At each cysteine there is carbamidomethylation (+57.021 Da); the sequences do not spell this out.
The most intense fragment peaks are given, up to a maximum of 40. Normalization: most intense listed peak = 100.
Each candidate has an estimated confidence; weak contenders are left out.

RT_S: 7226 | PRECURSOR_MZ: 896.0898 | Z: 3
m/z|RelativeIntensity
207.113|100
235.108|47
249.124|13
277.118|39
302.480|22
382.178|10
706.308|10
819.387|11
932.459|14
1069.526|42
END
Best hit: SFFEADTSLDDLYLHLLEESGER
Estimated confidence: 0.90
PTMs: none | Theoretical neutral mass: 2685.2446 Da | Error: +1.1 ppm | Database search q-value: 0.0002 | Order not shown by the fragments: S1-F2, E4-L14, E18-R23
Fragment annotation:
  207.113 a2
  235.108 b2
  249.124 int FE-CO
  277.118 int FE
  382.178 b3
  706.308 y6
  819.387 y7
  932.459 y8
  1069.526 y9

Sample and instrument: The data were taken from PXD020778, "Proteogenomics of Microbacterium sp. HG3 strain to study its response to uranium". Species: Microbacterium sp. Recorded for this sample: strain: HG3. Protein digestion was performed with trypsin. MS used: Q Exactive HF.